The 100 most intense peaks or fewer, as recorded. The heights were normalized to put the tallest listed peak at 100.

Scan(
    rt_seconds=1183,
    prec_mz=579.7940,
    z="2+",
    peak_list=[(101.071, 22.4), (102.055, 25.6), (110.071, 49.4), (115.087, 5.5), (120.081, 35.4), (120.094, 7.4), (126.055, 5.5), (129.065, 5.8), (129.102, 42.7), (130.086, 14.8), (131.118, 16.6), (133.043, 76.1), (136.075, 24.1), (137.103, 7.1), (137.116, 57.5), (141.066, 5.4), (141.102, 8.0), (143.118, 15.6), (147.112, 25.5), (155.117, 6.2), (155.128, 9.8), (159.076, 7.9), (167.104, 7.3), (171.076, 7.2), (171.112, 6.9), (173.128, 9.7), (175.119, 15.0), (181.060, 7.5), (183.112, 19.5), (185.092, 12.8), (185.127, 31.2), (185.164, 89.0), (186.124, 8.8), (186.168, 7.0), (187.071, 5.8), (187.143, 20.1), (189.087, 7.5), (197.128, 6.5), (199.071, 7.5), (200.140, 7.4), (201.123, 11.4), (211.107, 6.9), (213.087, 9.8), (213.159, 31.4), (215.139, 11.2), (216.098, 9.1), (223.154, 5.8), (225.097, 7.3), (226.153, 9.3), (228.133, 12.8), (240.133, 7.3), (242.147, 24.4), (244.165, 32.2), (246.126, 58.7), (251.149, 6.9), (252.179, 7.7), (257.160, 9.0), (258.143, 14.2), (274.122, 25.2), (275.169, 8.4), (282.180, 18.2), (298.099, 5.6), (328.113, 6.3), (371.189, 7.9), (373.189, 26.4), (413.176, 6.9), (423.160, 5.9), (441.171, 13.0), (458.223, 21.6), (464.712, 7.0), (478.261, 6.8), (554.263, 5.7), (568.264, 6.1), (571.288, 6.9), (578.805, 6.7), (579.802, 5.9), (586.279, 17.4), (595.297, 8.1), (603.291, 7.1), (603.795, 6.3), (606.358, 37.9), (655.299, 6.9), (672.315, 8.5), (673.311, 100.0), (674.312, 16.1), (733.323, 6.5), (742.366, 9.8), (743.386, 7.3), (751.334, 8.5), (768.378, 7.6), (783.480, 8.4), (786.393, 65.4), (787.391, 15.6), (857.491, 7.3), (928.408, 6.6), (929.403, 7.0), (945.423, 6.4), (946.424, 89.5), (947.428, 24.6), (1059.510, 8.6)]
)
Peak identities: 101.071 is imm(Q), 102.055 is imm(E), 133.043 is imm(C(cam)), 185.127 is y1, 185.164 is a2, 186.168 is a2 M+1, 213.159 is b2, 242.147 is y2, 371.189 is y3, 373.189 is b3, 458.223 is y4, 464.712 is y8-H2O++, 568.264 is y5-H2O, 586.279 is y5, 655.299 is y6-H2O, 673.311 is y6, 674.312 is y6 M+1, 768.378 is y7-H2O, 786.393 is y7, 787.391 is y7 M+1, 928.408 is y8-H2O, 929.403 is y8-NH3, 946.424 is y8, 947.428 is y8 M+1, 1059.510 is y9
Proposed peptide: VLC[+57.0215]LSQSEGR[+10.0083] (99%)
Calculated monoisotopic mass: 1157.5738 Da | Intensity explained: 43% | Species: Homo sapiens | Precursor neutral mass: 1157.573 Da | Order not fixed by the main ion series: none

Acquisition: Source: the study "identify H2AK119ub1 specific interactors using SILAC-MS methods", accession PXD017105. The biological source of the sample is Homo sapiens. The study seeks nuclear proteins that bind specifically to nucleosomes carrying H2A lysine 119 monoubiquitination. Immobilised unmodified H2A or H2AK119ub1 mononucleosomes were incubated with SILAC light or heavy 293T nuclear extracts, and the pull-downs were combined and analysed in forward and label-swapped reverse experiments, each in duplicate. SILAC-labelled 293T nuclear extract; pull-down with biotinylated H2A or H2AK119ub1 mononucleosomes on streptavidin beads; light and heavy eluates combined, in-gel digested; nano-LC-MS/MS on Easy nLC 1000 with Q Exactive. Sample details: strain: HEK293T; material: nuclear extract pull-down; extract: mononucleosome pull-down, in-gel digest; bait: H2AK119ub1 mononucleosome and unmodified H2A mononucleosome mixed. The proteins underwent trypsin digestion. Spectra from Q Exactive, fragmentation method HCD.